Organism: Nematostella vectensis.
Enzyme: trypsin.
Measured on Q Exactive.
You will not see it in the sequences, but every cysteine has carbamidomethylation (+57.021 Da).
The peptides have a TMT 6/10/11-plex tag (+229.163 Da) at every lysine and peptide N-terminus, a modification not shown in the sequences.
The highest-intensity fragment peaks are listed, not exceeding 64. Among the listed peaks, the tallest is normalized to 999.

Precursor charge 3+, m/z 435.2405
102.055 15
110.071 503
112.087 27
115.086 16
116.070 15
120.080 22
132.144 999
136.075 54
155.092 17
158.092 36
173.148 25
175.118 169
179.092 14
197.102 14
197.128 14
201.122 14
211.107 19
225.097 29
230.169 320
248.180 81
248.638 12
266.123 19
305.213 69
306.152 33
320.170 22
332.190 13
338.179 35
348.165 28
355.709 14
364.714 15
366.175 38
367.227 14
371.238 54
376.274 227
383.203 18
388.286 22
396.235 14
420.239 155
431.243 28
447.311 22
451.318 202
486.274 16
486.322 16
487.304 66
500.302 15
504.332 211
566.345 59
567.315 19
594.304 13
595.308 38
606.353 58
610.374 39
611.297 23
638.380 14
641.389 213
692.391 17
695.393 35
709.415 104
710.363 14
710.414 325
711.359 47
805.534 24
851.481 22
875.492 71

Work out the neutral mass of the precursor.
In daltons, 1302.700, from (m/z − 1.00728) × 3.

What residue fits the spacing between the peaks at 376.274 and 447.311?
The gap equals 71.037 and corresponds to alanine (A), which has a residue mass of 71.037.

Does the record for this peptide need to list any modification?
Yes; oxidation on M5.

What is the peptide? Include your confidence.
HEDVM(ox)AK
Posterior probability: 0.98

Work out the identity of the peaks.
mz,ion
110.071,H immonium
230.169,intact tag
376.274,y1
306.152,b3²⁺
611.297,b3
447.311,y2
102.055,E immonium
367.227,b1
710.363,b4
248.638,b2²⁺

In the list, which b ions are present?
b1, b2, b3 and b4.

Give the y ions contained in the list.
y1 and y2.